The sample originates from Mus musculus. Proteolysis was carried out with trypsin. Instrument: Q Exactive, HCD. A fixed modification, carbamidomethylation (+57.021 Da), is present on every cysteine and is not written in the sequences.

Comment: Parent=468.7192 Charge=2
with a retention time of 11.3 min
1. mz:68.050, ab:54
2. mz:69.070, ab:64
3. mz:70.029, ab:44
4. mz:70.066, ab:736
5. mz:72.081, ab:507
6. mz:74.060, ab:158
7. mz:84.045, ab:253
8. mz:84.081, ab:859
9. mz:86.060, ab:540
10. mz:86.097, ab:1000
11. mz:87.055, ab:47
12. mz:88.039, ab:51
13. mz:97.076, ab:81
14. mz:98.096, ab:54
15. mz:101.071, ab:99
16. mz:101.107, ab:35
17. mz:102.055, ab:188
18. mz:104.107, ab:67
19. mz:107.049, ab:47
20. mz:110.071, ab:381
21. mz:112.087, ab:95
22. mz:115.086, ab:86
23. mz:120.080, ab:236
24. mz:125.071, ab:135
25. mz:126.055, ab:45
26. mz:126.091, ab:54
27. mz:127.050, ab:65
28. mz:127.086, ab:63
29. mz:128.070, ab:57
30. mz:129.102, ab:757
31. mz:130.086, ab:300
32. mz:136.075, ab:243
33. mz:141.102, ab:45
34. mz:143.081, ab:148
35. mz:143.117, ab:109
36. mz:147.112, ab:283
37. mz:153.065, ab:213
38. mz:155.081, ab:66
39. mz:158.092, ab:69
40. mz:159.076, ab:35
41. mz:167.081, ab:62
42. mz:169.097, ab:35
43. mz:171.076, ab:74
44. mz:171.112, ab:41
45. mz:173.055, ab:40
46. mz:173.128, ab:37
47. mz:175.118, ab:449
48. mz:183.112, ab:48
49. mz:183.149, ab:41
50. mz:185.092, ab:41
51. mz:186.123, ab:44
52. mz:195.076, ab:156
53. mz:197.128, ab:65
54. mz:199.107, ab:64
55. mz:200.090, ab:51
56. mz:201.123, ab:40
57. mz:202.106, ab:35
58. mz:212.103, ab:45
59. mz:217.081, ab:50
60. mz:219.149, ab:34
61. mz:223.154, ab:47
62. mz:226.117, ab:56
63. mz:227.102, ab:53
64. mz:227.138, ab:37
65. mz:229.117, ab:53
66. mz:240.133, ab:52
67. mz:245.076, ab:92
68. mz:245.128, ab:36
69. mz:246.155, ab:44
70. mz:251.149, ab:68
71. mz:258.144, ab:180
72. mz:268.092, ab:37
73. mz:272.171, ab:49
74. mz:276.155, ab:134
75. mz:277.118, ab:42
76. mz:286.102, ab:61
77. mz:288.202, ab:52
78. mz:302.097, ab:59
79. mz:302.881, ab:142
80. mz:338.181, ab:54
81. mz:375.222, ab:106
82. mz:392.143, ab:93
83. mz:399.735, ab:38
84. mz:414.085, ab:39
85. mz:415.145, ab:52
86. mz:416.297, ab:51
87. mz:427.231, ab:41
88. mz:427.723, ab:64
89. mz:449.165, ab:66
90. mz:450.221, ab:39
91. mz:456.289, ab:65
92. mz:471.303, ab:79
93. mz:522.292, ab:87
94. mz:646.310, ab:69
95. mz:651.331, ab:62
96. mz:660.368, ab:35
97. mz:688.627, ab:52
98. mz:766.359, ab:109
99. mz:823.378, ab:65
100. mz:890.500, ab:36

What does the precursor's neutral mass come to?
Result 935.424 Da; calc: (m/z − 1.00728) × 2.

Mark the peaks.
  147.112 y1 +K
  276.155 y2 +E
  375.222 y3 +V
  522.292 y4 +F
  651.331 y5 +E
  766.359 y6 +D
  823.378 y7 +G
  171.076 b2 +(+42.01)-AG
  286.102 b3 +D
  415.145 b4 +E
  129.102 y1-H2O
  130.086 y1-NH3
  258.144 y2-H2O
  153.065 b2-H2O
  268.092 b3-H2O
  86.060 a1
  143.081 a2
  302.097 int. GDE
  392.143 int. DEF
  449.165 int. GDEF
  72.081 Imm-V
  84.045 Imm-E-H2O
  84.081 Imm-K-NH3
  88.039 Imm-D
  101.107 Imm-K
  102.055 Imm-E
  120.080 Imm-F

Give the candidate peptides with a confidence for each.
1. (+42.01)-AGDEFVEK: 85%
2. anything else: 15%

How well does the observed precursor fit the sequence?
The m/z should be 468.7191 in theory, so the error is +0.2 ppm.

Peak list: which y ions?
y1, y2, y3, y4, y5, y6 and y7.

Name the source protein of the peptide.
Hydroxyacyl-coenzyme A dehydrogenase, mitochondrial (Hadh, Q61425), residues 88 to 95.

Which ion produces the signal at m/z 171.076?
Peak m/z 171.076 -> b2: the first 2 residues (AG), charge 1+.